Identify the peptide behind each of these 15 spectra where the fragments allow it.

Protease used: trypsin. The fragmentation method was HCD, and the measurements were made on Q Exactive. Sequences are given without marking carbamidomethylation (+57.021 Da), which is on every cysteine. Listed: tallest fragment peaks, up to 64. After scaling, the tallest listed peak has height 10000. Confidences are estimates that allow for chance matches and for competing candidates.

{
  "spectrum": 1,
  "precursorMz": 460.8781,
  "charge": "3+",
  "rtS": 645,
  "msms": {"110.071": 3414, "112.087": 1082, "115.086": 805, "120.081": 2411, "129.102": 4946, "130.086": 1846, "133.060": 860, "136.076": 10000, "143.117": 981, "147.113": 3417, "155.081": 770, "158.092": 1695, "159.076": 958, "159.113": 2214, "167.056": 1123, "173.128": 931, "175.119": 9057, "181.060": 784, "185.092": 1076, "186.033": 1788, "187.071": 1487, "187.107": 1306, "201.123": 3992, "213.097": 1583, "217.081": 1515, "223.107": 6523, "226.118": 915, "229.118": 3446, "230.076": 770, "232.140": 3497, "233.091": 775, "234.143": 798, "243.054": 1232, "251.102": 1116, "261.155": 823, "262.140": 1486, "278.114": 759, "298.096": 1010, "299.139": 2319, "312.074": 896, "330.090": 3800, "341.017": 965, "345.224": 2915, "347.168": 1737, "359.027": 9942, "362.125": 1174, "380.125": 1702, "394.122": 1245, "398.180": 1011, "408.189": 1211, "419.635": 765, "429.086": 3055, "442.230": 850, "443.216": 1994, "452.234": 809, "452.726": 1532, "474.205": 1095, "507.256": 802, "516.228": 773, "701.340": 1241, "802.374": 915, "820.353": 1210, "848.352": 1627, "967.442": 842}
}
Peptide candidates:
1) VSYNDTGHVM[Oxidation]NK | 95%
Chemical formula: C57H89N17O21S
Observed mass: 1379.612 Da
Specificity: one end was not made by the enzyme
Order taken from the database: V1-S2, N4-D5, G7-H8
Interpreted peaks:
m/z 136.076: imm(Y)
m/z 129.102: y1-H2O
m/z 147.113: y1
m/z 110.071: imm(H)
m/z 159.113: a2
m/z 130.086: y1-NH3
m/z 187.107: b2
m/z 701.340: y6
m/z 408.189: y3
m/z 802.374: y7
m/z 261.155: y2
m/z 507.256: y4
m/z 516.228: y9(2+)

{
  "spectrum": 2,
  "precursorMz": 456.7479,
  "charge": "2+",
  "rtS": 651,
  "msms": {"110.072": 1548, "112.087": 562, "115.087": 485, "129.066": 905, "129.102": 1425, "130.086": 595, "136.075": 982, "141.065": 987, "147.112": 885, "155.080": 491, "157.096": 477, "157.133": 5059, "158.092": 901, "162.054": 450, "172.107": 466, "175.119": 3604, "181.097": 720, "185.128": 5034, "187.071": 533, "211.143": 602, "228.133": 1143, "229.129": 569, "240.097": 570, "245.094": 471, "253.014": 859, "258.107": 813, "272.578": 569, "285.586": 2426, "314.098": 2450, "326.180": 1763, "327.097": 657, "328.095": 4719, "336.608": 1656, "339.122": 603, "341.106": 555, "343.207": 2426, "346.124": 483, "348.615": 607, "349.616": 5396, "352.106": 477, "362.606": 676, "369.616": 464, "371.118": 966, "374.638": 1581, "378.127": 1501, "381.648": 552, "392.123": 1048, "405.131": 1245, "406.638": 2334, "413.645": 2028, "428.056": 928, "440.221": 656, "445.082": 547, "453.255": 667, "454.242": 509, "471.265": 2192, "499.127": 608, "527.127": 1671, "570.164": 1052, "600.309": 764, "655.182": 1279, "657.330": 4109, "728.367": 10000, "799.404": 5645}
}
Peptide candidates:
1) IAAGEQPAR | 99%
Chemical formula: C38H65N13O13
Observed mass: 911.481 Da
Specificity: one end was not made by the enzyme
Order taken from the database: P7-A8
Interpreted peaks:
m/z 728.367: y7
m/z 799.404: y8
m/z 157.133: a2
m/z 185.128: b2
m/z 657.330: y6
m/z 175.119: y1
m/z 343.207: y3
m/z 471.265: y4
m/z 326.180: y3-NH3
m/z 129.066: int(AG)
m/z 158.092: y1-NH3
m/z 258.107: int(EQ)
m/z 600.309: y5
m/z 453.255: y4-H2O
m/z 240.097: int(EQ-H2O)
m/z 229.129: y2-NH3
m/z 112.087: imm(R-NH3)
m/z 187.071: int(GE)
m/z 454.242: y4-NH3

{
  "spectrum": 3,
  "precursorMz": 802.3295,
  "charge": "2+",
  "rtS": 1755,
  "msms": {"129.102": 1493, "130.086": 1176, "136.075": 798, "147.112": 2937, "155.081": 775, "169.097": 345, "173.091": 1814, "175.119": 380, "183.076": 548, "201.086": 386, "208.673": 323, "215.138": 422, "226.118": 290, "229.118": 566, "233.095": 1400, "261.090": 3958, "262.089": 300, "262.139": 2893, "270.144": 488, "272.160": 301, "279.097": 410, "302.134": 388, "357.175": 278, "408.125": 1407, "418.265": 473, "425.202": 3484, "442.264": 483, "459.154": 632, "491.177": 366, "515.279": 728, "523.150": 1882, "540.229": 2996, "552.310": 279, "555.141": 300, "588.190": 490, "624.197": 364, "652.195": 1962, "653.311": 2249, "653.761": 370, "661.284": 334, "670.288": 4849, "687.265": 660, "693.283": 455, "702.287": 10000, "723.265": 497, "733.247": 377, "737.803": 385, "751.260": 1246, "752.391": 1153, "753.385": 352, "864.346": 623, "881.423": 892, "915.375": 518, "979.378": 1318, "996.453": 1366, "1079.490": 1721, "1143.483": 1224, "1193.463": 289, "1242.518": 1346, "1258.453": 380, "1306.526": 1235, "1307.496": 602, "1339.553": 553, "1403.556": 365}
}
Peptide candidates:
1) EAPM[Dioxidation]M[Oxidation]DEVLDYDK | 90%
Chemical formula: C66H102N14O28S2
Observed mass: 1602.644 Da
Order taken from the database: E7-V8
Interpreted peaks:
m/z 702.287: y11(2+)
m/z 670.288: y11-CH4SO(2+)
m/z 261.090: int(PM[Dioxidation])
m/z 425.202: y3
m/z 540.229: y4
m/z 147.112: y1
m/z 262.139: y2
m/z 653.311: y5
m/z 652.195: int(PM[Dioxidation]M[Oxidation]DE)
m/z 523.150: int(PM[Dioxidation]M[Oxidation]D)
m/z 173.091: a2
m/z 1079.490: y9-CH4SO
m/z 129.102: y1-H2O
m/z 408.125: int(PM[Dioxidation]M[Oxidation])
m/z 233.095: int(PM[Dioxidation]-CO)
m/z 996.453: y8
m/z 1242.518: y10-CH4SO
m/z 751.260: int(PM[Dioxidation]M[Oxidation]DEV)
m/z 1306.526: y10
m/z 1143.483: y9
m/z 130.086: y1-NH3
m/z 881.423: y7
m/z 136.075: imm(Y)
m/z 229.118: int(EV)
m/z 183.076: b2-H2O
m/z 270.144: a3
m/z 693.283: y11-H2O(2+)
m/z 279.097: int(DY)
m/z 201.086: b2
m/z 737.803: y12(2+)
m/z 653.761: y10(2+)
m/z 491.177: int(M[Oxidation]DEV)
m/z 1403.556: y11
m/z 169.097: int(AP)
m/z 555.141: int(M[Dioxidation]M[Oxidation]DE)

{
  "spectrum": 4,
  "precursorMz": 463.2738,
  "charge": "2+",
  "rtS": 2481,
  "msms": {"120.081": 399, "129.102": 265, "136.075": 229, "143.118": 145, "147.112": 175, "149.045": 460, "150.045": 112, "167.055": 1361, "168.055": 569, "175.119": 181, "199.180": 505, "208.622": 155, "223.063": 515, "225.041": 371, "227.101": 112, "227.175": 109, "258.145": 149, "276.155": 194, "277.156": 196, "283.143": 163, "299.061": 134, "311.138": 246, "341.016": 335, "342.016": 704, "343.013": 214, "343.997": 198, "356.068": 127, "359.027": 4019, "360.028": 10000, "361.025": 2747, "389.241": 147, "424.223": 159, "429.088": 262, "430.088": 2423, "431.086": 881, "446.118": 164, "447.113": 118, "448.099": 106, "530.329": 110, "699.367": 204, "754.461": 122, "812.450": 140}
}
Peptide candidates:
1) ILYFIEK | 75%
Observed mass: 924.533 Da
Interpreted peaks:
m/z 199.180: a2
m/z 120.081: imm(F)
m/z 129.102: y1-H2O
m/z 136.075: imm(Y)
m/z 699.367: y5
m/z 276.155: y2
m/z 147.112: y1
m/z 258.145: y2-H2O
m/z 389.241: y3
m/z 812.450: y6
m/z 227.175: b2

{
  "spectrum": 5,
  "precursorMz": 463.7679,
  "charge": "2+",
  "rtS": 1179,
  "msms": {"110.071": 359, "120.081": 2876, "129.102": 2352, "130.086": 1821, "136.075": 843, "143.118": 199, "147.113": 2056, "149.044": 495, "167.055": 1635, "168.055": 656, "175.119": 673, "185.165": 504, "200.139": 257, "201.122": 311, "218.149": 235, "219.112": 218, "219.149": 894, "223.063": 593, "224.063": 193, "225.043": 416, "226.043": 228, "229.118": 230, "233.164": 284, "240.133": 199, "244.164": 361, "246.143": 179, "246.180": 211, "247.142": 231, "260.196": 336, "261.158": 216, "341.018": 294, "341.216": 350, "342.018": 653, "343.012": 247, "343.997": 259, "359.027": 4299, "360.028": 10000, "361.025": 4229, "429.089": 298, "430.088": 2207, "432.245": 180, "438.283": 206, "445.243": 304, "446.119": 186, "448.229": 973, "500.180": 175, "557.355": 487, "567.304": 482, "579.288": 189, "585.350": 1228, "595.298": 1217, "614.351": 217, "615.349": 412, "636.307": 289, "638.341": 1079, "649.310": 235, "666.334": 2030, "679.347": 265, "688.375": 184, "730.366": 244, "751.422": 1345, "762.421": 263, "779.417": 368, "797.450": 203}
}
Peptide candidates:
1) RYQFAIK via the M+1 peak | 90%
Chemical formula: C44H68N12O10
Observed mass: 925.521 Da (M+1 peak)
Order taken from the database: R1-Q3
Interpreted peaks:
m/z 120.081: imm(F)
m/z 129.102: y1-H2O
m/z 147.113: y1
m/z 666.334: b5
m/z 130.086: y1-NH3
m/z 751.422: a6
m/z 595.298: b4
m/z 638.341: a5
m/z 448.229: b3
m/z 136.075: imm(Y)
m/z 567.304: a4
m/z 779.417: b6
m/z 260.196: y2
m/z 649.310: b5-NH3

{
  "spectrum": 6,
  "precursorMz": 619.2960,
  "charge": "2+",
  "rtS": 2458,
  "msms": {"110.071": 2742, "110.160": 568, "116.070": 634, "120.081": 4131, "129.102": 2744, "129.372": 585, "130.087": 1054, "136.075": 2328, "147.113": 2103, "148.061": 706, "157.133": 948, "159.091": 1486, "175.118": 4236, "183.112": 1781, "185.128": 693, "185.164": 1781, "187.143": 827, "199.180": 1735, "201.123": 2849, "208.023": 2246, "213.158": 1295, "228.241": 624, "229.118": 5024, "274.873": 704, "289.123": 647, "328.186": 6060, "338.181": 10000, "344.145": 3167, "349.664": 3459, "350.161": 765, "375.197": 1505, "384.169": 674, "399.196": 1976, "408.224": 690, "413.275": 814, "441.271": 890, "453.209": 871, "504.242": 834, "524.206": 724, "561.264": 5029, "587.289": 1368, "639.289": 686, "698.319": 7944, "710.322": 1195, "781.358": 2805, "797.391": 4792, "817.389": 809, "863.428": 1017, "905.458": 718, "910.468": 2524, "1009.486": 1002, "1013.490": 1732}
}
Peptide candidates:
1) LDDIAAWN[Deamidated]YR | 99%
Chemical formula: C56H80N14O18
Observed mass: 1236.577 Da
Order taken from the database: L1-D2
Interpreted peaks:
m/z 338.181: y2
m/z 229.118: b2
m/z 175.118: y1
m/z 344.145: b3
m/z 201.123: a2
m/z 781.358: y6
m/z 136.075: imm(Y)
m/z 159.091: imm(W)
m/z 710.322: y5
m/z 453.209: y3
m/z 639.289: y4

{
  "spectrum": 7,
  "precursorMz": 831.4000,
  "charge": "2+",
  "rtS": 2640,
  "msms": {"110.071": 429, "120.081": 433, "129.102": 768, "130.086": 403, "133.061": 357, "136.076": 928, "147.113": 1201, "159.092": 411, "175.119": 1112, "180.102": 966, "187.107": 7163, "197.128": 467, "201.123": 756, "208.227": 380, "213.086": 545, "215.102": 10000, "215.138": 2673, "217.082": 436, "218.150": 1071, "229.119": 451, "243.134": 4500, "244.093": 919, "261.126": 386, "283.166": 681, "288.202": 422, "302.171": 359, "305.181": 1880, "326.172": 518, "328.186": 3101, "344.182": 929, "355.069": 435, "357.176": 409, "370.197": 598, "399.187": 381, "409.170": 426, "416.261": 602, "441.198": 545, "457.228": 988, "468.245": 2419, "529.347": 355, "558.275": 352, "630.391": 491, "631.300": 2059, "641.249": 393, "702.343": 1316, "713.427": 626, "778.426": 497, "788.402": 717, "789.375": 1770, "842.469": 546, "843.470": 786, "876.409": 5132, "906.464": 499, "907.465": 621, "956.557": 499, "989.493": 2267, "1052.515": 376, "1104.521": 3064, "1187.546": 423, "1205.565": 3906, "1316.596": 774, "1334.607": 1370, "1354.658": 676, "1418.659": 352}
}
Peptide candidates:
1) DVLETN[Deamidated]LSSAYYSAK | 99%
Chemical formula: C73H112N16O28
Observed mass: 1660.785 Da
Order taken from the database: D1-V2
Interpreted peaks:
m/z 215.102: b2
m/z 187.107: a2
m/z 876.409: y8
m/z 243.134: int(LE)
m/z 1205.565: y11
m/z 328.186: b3
m/z 1104.521: y10
m/z 215.138: int(LE-CO)
m/z 468.245: y4
m/z 989.493: y9
m/z 631.300: y5
m/z 305.181: y3
m/z 789.375: y7
m/z 1334.607: y12
m/z 702.343: y6
m/z 147.113: y1
m/z 218.150: y2
m/z 457.228: b4
m/z 344.182: int(LET)
m/z 136.076: imm(Y)
m/z 1316.596: y12-H2O
m/z 129.102: y1-H2O
m/z 201.123: y2-NH3
m/z 326.172: int(LET-H2O)
m/z 229.119: int(N[Deamidated]L)
m/z 217.082: int(TN[Deamidated])
m/z 409.170: int(SSAY)
m/z 1187.546: y11-H2O
m/z 130.086: y1-NH3
m/z 558.275: b5

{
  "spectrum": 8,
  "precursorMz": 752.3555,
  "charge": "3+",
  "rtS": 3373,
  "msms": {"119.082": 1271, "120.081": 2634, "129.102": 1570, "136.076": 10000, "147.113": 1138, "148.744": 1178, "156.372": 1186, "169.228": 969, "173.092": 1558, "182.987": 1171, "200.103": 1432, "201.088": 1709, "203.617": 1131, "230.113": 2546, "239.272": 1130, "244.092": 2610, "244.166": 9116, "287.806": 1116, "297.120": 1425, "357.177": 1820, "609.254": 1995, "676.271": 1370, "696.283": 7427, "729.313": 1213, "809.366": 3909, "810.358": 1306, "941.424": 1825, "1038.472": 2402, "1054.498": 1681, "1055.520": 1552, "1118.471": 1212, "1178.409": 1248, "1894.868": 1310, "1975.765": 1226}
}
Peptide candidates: no peptide assigned
Observed mass: 2254.045 Da

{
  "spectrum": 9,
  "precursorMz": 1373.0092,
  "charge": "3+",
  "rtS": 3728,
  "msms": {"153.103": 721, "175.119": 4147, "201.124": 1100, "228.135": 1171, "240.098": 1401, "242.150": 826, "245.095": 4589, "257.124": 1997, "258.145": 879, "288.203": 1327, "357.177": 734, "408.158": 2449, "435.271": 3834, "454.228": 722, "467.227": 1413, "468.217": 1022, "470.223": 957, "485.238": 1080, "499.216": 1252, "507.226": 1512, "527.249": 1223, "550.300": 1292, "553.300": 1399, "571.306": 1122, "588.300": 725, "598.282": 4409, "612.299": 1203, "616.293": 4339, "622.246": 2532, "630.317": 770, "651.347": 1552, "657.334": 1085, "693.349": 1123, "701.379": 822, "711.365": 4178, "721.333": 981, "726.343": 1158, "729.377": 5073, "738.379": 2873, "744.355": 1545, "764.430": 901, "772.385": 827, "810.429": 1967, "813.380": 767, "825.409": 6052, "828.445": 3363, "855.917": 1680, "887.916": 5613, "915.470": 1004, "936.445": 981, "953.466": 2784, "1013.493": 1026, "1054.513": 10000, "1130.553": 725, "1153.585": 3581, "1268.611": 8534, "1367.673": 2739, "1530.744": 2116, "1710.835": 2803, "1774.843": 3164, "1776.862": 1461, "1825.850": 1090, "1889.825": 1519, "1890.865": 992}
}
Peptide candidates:
1) SAVTEGALVSNGQATALSTVQQLDPM[Oxidation]YVDVTQSSTDFLR via the M+1 peak | 55%
2) SAVTEGALVSN[Deamidated]GQATALSTVQQLDPM[Oxidation]YVDVTQSSTDFLR | 35%
Either deamidation, or the instrument picked a heavier isotope.
Observed mass: 4116.006 Da (M+1 peak)
Interpreted peaks (top candidate):
m/z 1054.513: y9
m/z 1268.611: y11
m/z 825.409: y7
m/z 887.916: y15(2+)
m/z 729.377: b8
m/z 245.095: int(PM[Oxidation])
m/z 598.282: b7-H2O
m/z 616.293: b7
m/z 711.365: b8-H2O
m/z 175.119: y1
m/z 435.271: y3
m/z 1153.585: y10
m/z 828.445: b9
m/z 1774.843: y15
m/z 738.379: y6
m/z 1710.835: y15-CH4SO
m/z 953.466: y8
m/z 1367.673: y12
m/z 408.158: int(PM[Oxidation]Y)
m/z 1530.744: y13
m/z 257.124: int(QQ)
m/z 810.429: b9-H2O
m/z 855.917: y15-CH4SO(2+)
m/z 651.347: y5
m/z 507.226: int(PM[Oxidation]YV)
m/z 288.203: y2
m/z 550.300: y4
m/z 527.249: b6-H2O
m/z 228.135: int(VQ)
m/z 201.124: int(VT)
m/z 1825.850: y16-CH4SO
m/z 485.238: int(QQLD)
m/z 915.470: b10
m/z 936.445: y8-NH3
m/z 470.223: b5-H2O
m/z 258.145: b3
m/z 242.150: int(QL)
m/z 701.379: a8
m/z 357.177: int(QLD)
m/z 588.300: a7
m/z 454.228: int(QLDP)

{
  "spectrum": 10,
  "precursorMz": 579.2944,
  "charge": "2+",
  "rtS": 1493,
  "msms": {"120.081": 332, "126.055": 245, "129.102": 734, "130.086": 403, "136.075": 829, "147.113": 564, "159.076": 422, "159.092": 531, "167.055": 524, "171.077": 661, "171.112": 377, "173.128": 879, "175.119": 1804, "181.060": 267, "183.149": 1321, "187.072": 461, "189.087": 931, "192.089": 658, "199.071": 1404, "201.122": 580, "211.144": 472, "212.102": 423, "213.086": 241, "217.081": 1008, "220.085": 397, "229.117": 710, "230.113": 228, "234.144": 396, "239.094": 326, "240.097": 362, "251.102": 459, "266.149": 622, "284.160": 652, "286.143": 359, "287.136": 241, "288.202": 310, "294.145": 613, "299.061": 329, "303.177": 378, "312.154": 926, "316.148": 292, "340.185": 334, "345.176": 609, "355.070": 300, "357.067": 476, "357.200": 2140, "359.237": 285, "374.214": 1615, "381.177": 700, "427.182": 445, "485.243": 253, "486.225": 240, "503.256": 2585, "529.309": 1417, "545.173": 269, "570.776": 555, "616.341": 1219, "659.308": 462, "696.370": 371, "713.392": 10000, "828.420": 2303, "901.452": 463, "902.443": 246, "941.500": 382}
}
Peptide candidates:
1) ESIDPIEAQR | 99%
Chemical formula: C48H80N14O19
Observed mass: 1156.574 Da
Order taken from the database: E1-S2
Interpreted peaks:
m/z 713.392: y6
m/z 503.256: y4
m/z 828.420: y7
m/z 357.200: y6(2+)
m/z 175.119: y1
m/z 374.214: y3
m/z 199.071: b2-H2O
m/z 183.149: int(PI-CO)
m/z 616.341: y5
m/z 217.081: b2
m/z 189.087: a2
m/z 312.154: b3-H2O
m/z 173.128: int(SI-CO)
m/z 229.117: int(ID)
m/z 201.122: int(SI)
m/z 570.776: precursor-NH3(2+)
m/z 211.144: int(PI)
m/z 427.182: b4-H2O
m/z 941.500: y8
m/z 303.177: y2
m/z 696.370: y6-NH3
m/z 340.185: int(PIE)
m/z 316.148: int(SID)
m/z 485.243: y4-H2O
m/z 213.086: int(DP)
m/z 486.225: y4-NH3

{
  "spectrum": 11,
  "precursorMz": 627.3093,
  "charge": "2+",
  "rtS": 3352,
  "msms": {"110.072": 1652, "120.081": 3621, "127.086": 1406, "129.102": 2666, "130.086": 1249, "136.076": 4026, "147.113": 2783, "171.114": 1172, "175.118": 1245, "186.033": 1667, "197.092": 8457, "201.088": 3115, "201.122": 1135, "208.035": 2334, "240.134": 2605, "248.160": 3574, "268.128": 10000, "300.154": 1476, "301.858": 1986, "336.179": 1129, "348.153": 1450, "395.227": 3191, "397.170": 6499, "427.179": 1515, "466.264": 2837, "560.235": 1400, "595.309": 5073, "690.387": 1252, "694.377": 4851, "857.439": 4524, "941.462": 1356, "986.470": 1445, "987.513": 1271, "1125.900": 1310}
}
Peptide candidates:
1) VN[Ammonia-loss]AEYVEAFTK | 75%
Observed mass: 1252.604 Da
Interpreted peaks:
m/z 268.128: b3
m/z 197.092: b2
m/z 397.170: b4
m/z 595.309: y5
m/z 694.377: y6
m/z 857.439: y7
m/z 136.076: imm(Y)
m/z 120.081: imm(F)
m/z 248.160: y2
m/z 395.227: y3
m/z 201.088: int(AE)
m/z 466.264: y4
m/z 147.113: y1
m/z 129.102: y1-H2O
m/z 240.134: a3
m/z 300.154: int(VEA)
m/z 348.153: int(EAF)
m/z 986.470: y8
m/z 560.235: b5
m/z 130.086: y1-NH3

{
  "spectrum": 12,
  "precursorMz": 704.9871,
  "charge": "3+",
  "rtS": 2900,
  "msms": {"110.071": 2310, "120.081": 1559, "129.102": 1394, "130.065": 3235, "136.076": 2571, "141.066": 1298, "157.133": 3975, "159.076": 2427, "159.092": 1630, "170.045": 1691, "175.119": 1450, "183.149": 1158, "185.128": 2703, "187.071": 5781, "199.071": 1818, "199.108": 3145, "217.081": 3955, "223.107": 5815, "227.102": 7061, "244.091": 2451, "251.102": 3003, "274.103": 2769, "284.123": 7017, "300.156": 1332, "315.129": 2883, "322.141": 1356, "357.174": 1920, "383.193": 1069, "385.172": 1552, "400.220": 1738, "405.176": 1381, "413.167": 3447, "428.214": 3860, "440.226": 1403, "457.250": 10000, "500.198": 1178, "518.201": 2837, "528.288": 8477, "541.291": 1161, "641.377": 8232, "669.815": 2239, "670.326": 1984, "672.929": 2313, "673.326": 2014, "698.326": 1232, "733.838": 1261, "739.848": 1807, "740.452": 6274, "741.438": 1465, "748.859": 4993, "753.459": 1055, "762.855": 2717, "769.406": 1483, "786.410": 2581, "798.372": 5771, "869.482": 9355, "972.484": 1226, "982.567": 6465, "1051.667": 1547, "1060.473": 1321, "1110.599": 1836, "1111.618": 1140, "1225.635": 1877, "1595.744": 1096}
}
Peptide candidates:
1) SYATLHLWHN[Deamidated]GGWAPEGES | 85%
Chemical formula: C96H129N25O30
Observed mass: 2111.939 Da
Order taken from the database: S1-Y2, T4-H6, H9-G12, P15-S19
Interpreted peaks:
m/z 284.123: int(PEG)
m/z 223.107: a2
m/z 798.372: b14(2+)
m/z 217.081: y2-H2O
m/z 413.167: int(PEGE)
m/z 251.102: b2
m/z 518.201: y5
m/z 274.103: y3-H2O
m/z 762.855: b13(2+)
m/z 786.410: b7
m/z 136.076: imm(Y)
m/z 110.071: imm(H)
m/z 669.815: b12(2+)
m/z 673.326: b6
m/z 159.092: imm(W)
m/z 405.176: b4-H2O
m/z 322.141: b3
m/z 972.484: b8
m/z 500.198: y5-H2O
m/z 1595.744: b14

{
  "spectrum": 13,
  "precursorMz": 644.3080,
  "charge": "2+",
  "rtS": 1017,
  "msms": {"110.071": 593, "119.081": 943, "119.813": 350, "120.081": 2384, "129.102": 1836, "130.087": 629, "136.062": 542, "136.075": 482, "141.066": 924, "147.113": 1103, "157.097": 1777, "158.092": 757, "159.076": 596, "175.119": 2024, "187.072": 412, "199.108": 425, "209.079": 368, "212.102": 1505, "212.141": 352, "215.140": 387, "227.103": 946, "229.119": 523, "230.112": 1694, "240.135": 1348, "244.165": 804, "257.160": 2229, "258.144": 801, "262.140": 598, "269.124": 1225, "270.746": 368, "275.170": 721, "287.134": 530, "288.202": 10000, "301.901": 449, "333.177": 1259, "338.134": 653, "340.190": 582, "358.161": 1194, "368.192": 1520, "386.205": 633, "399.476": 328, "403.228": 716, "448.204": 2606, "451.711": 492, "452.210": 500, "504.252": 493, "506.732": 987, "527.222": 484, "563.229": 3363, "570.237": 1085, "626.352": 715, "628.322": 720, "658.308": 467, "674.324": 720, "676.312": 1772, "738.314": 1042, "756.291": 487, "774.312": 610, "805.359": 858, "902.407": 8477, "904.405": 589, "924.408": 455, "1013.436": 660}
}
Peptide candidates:
1) VGTQPEIN[Deamidated]DADK | 99%
Chemical formula: C53H86N14O23
Observed mass: 1286.601 Da
Order taken from the database: V1-G2
Interpreted peaks:
m/z 902.407: y8
m/z 563.229: y5
m/z 448.204: y4
m/z 129.102: a2
m/z 157.097: b2
m/z 676.312: y6
m/z 230.112: int(TQ)
m/z 368.192: b4-H2O
m/z 212.102: int(TQ-H2O)
m/z 240.135: b3-H2O
m/z 333.177: y3
m/z 269.124: int(GTQ-H2O)
m/z 358.161: int(EIN[Deamidated])
m/z 147.113: y1
m/z 570.237: int(PEIN[Deamidated]D)
m/z 506.732: y9-H2O(2+)
m/z 227.103: int(PE)
m/z 141.066: int(GT-H2O)
m/z 805.359: y7
m/z 258.144: b3
m/z 1013.436: y9-NH3
m/z 386.205: b4
m/z 130.087: y1-NH3
m/z 262.140: y2
m/z 159.076: int(GT)
m/z 287.134: int(GTQ)
m/z 229.119: int(IN[Deamidated])
m/z 452.210: y8(2+) isotope
m/z 451.711: y8(2+)
m/z 658.308: y6-H2O
m/z 199.108: int(PE-CO)
m/z 187.072: int(DA)

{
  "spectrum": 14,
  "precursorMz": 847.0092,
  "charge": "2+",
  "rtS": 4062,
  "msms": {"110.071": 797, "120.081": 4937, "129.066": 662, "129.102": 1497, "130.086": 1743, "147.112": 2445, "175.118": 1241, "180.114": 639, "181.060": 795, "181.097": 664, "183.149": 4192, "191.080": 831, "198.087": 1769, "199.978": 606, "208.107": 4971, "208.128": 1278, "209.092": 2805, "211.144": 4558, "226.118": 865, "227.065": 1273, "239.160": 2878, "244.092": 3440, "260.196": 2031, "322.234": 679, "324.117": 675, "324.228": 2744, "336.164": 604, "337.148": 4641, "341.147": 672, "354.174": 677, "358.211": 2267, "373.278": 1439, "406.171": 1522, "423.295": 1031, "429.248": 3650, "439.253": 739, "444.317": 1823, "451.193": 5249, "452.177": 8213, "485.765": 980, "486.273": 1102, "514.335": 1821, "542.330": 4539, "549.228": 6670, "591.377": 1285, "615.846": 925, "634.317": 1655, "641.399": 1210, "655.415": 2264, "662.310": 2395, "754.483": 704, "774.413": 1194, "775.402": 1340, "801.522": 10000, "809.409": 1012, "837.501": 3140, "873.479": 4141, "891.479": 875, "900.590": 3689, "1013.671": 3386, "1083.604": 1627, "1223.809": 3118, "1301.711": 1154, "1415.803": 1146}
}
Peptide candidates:
1) QPQDPLLVPLFALIK via the M+1 peak | 99%
Chemical formula: C82H134N18O20
Observed mass: 1692.004 Da (M+1 peak)
Order taken from the database: Q1-P2, P5-L6, P9-L10
Interpreted peaks:
m/z 801.522: y7
m/z 452.177: b4-NH3
m/z 549.228: b5-NH3
m/z 451.193: b4-H2O
m/z 208.107: b2-H2O
m/z 120.081: imm(F)
m/z 337.148: b3-NH3
m/z 211.144: int(PL)
m/z 542.330: int(PLFAL)
m/z 183.149: int(PL-CO)
m/z 873.479: b8-H2O
m/z 900.590: y8
m/z 429.248: int(PLFA)
m/z 244.092: int(QD)
m/z 1013.671: y9
m/z 837.501: precursor-H2O(2+)
m/z 1223.809: y11
m/z 209.092: b2-NH3
m/z 324.228: int(PLL)
m/z 147.112: y1
m/z 662.310: b6-NH3
m/z 358.211: int(PLF)
m/z 655.415: int(PLFALI)
m/z 260.196: y2
m/z 444.317: y4
m/z 130.086: y1-NH3
m/z 1083.604: b10-H2O
m/z 129.102: y1-H2O
m/z 373.278: y3
m/z 775.402: b7-NH3
m/z 591.377: y5
m/z 774.413: b7-H2O
m/z 1301.711: b12-H2O
m/z 1415.803: b13-NH3
m/z 423.295: int(PLLV)
m/z 891.479: b8
m/z 226.118: b2
m/z 439.253: int(DPLL)
m/z 354.174: b3
m/z 341.147: int(PQD)
m/z 336.164: b3-H2O

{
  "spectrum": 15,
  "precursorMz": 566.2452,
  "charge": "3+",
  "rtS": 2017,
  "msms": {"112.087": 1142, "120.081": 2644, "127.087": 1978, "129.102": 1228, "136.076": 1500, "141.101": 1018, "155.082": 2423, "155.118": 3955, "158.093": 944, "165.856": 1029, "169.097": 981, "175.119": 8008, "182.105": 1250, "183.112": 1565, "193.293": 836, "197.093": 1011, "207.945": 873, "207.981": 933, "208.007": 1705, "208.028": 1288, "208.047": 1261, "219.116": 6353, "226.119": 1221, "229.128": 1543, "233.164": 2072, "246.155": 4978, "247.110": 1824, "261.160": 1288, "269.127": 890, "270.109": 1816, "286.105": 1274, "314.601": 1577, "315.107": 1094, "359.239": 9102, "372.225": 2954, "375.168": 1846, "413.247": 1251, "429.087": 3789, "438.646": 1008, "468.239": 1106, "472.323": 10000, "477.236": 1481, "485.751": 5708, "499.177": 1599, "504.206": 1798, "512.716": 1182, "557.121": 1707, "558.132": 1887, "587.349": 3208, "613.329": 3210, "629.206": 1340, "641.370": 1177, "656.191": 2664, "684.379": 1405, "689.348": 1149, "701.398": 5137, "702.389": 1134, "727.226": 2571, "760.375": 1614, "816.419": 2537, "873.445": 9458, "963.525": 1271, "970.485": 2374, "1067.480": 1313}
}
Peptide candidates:
1) M[Oxidation]VQEVAPGDNDLLAR plus an iron(III) ion in place of three protons (+52.911 Da), site not determined | 90%
Observed mass: 1695.714 Da
Interpreted peaks:
m/z 472.323: y4
m/z 873.445: y8
m/z 359.239: y3
m/z 175.119: y1
m/z 219.116: a2
m/z 485.751: y9(2+)
m/z 701.398: y6
m/z 246.155: y2
m/z 587.349: y5
m/z 656.191: b5
m/z 727.226: b6
m/z 816.419: y7
m/z 155.082: int(PG)
m/z 970.485: y9
m/z 127.087: int(PG-CO)
m/z 375.168: b3
m/z 247.110: b2
m/z 270.109: int(PGD)
m/z 557.121: b4
m/z 499.177: int(PGDND)
m/z 183.112: b2-CH4SO
m/z 229.128: y2-NH3
m/z 477.236: y9-NH3(2+)
m/z 226.119: int(APG)
m/z 112.087: imm(R-NH3)
m/z 141.101: int(AP-CO)
m/z 169.097: int(AP)
m/z 158.093: y1-NH3